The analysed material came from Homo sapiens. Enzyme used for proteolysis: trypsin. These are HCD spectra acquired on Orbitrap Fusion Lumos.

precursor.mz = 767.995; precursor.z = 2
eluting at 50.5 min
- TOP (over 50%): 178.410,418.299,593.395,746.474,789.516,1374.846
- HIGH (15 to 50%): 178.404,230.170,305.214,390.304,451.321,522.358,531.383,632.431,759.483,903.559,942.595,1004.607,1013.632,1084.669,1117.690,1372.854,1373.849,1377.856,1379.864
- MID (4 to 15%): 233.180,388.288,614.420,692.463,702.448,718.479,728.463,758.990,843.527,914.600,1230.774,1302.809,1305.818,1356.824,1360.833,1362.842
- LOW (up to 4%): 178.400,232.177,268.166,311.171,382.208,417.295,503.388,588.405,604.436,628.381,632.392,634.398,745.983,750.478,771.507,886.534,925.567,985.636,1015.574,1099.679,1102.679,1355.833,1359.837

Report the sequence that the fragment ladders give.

From precursor m/z 767.995 and charge 2+, the neutral mass comes to 1533.975 Da.

Beginning at water plus a proton (19.018), read the y ions from the C-terminus:
y1 451.321: +432.303 = K(+304.21)
y2 522.358: +71.037 = A
y3 593.395: +71.037 = A
y4 692.463: +99.068 = V
y5 789.516: +97.053 = P
y6 903.559: +114.043 = N
y7 1004.607: +101.048 = T
y8 1117.690: +113.083 = L/I
Last y ion to whole peptide (MH+): 417.29 = L/I with the terminal +304.21

b series | from N-terminus | start H+ (1.007):
b1 418.299: +417.292 = L/I with the terminal +304.21
b2 531.383: +113.084 = L/I
b3 632.431: +101.048 = T
b4 746.474: +114.043 = N
b5 843.527: +97.053 = P
b6 942.595: +99.068 = V
b7 1013.632: +71.037 = A
b8 1084.669: +71.037 = A
Remaining mass between the last b ion and MH+ - H2O: 432.30 = K(+304.21)

Sequence matched: [TMTpro]-ILTNPVAAK[TMTpro] (theoretical mass 1533.974 Da). These steps cannot tell L from I.

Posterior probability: 0.99
Annotated peaks: 268.166: PVA internal; 305.214: whole tag; 311.171: NPV internal; 382.208: NPVA internal; 390.304: a1+; 418.299: b1+; 451.321: y1+; 503.388: a2+; 522.358: y2+; 531.383: b2+; 593.395: y3+; 604.436: a3+; 614.420: b3-H2O+; 632.431: b3+; 692.463: y4+; 718.479: a4+; 728.463: b4-H2O+; 746.474: b4+; 758.990: parent-H2O++; 759.483: parent-NH3++; 789.516: y5+; 843.527: b5+; 886.534: y6-NH3+; 903.559: y6+; 914.600: a6+; 925.567: b6-NH3+; 942.595: b6+; 985.636: a7+; 1004.607: y7+; 1013.632: b7+; 1084.669: b8+; 1099.679: y8-H2O+; 1117.690: y8+